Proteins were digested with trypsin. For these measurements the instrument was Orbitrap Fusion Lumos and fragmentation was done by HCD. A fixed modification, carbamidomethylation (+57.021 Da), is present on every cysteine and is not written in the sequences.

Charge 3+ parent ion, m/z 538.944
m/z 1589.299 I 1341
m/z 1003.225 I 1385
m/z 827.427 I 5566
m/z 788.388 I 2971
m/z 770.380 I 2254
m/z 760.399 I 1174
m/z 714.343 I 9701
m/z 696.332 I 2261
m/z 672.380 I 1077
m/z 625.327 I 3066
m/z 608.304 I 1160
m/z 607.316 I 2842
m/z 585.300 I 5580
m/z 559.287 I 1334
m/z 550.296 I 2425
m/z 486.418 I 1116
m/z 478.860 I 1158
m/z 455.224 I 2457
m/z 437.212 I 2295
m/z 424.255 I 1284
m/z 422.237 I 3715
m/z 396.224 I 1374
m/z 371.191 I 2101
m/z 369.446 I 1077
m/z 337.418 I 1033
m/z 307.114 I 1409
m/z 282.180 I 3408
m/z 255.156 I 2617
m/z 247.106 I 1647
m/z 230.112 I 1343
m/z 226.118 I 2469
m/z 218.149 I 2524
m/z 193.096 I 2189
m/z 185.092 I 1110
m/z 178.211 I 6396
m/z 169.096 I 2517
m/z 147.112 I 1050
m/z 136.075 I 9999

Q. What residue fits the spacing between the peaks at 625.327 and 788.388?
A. The gap comes to 163.061. The residue that fits is tyrosine (Y), residue mass 163.063.

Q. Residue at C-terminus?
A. Lysine, written K.

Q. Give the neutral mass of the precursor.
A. The m/z less the proton mass (1.00728), all multiplied by 3, is 1613.810 Da.

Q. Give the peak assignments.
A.
147.112	y1 +K
218.149	y2 +A
422.237	y4 +GF
585.300	y5 +Y
714.343	y6 +E
827.427	y7 +I
230.112	b2 +QT
455.224	b5 +PGA
625.327	b7 +IG
788.388	b8 +Y
696.332	y6-H2O
437.212	b5-H2O
550.296	b6-H2O
607.316	b7-H2O
608.304	b7-NH3
770.380	b8-H2O
760.399	a8
226.118	int(PGA)
396.224	int(PGAIG)
559.287	int(PGAIGY)
136.075	imm(Y)

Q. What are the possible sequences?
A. QTPGAIGYIEYGFAK [99%]

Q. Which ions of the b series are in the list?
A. b2, b5, b7 and b8.

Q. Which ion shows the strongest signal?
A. The m/z 136.075 peak is imm(Y), meaning the immonium ion of tyrosine.